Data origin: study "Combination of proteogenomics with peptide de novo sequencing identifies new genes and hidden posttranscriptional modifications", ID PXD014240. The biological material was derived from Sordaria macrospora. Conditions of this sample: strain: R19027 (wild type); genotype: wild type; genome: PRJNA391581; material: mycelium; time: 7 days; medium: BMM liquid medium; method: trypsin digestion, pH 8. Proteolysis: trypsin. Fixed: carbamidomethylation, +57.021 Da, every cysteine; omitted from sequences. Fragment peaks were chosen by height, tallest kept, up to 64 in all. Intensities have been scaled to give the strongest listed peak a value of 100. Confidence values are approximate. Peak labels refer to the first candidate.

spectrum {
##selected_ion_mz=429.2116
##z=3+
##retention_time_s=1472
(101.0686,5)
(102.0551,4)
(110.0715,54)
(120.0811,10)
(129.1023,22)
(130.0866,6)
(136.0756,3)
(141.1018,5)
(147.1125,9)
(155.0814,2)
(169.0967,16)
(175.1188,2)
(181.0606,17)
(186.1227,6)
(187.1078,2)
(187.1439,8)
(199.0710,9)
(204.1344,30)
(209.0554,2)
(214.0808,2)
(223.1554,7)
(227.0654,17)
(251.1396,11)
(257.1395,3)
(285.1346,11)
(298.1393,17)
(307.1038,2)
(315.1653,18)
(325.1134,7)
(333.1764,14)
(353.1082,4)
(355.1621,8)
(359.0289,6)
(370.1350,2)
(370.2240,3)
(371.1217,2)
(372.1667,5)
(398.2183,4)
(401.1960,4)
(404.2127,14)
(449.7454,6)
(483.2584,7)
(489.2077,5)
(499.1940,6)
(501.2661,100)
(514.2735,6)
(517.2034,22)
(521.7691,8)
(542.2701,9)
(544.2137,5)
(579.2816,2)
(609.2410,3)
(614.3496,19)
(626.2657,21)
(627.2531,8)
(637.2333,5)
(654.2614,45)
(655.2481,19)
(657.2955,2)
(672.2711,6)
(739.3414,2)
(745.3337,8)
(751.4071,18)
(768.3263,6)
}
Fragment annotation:
147.1125: y1
204.1344: y2
333.1764: y3
404.2127: y4
501.2661: y5
251.1396: y5++
614.3496: y6
751.4071: y7
449.7454: y8++
521.7691: y10++
579.2816: y11++
672.2711: b6
129.1023: y1-H2O
130.0866: y1-NH3
186.1227: y2-H2O
187.1078: y2-NH3
315.1653: y3-H2O
483.2584: y5-H2O
227.0654: b2-NH3
370.1350: b4-H2O
371.1217: b4-NH3
517.2034: b5-H2O
654.2614: b6-H2O
655.2481: b6-NH3
768.3263: b7-NH3
141.1018: int(PA-CO)
169.0967: int(PA)
257.1395: int(FH-CO)
285.1346: int(FH)
298.1393: int(PAE)
355.1621: int(PAEG)
372.1667: int(SFH)
398.2183: int(FHI)
102.0551: immonium E
110.0715: immonium H
120.0811: immonium F
Putative peptide: QDGSFHIPAEGK - very high
Modified residues: none; Molecular formula: C56H84N16O19; Precursor mass error: +2.4 ppm; Share of listed intensity explained: 77%; Cleavages seen: 10 of 11; Observed mass: 1284.613 Da; Residues whose order the peaks leave open: G3-S4